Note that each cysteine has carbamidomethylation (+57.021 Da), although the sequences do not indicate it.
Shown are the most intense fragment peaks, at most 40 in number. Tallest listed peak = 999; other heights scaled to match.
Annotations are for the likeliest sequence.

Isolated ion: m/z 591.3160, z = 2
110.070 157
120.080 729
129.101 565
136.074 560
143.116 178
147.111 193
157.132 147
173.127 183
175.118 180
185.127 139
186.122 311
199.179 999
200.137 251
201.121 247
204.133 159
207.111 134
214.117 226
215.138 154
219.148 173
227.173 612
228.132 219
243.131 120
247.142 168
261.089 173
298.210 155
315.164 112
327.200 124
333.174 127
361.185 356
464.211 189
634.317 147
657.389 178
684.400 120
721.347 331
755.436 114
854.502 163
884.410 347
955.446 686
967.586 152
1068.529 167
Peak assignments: 147.111 = y1 +K, 204.133 = y2 +G, 333.174 = y3 +E, 464.211 = y4 +M, 634.317 = y6 +GL, 721.347 = y7 +S, 884.410 = y8 +Y, 955.446 = y9 +A, 1068.529 = y10 +L, 227.173 = b2 +IL, 298.210 = b3 +A, 129.101 = y1-H2O, 186.122 = y2-H2O, 315.164 = y3-H2O, 199.179 = a2, 157.132 = internal LA-CO, 185.127 = internal LA, 261.089 = internal ME, 136.074 = immonium Y
Candidate: ILAYSGLMEGK
Confidence: confident, 99%
Molecular formula: C53H88N12O16S
Calculated mass: 1180.6162 Da
Precursor error: +1.1 ppm
Share of listed intensity explained: 59%
Backbone bonds with an ion: 9 of 10
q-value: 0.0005
Residues whose order the peaks leave open: G6-L7

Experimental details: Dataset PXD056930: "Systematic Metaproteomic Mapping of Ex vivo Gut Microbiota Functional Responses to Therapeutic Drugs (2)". The sample: organism: human gut metagenome; material: feces (ex vivo cultured gut microbiota). The protein sample was treated with trypsin for digestion. The fragmentation method was HCD, and the measurements were made on Orbitrap Exploris 480.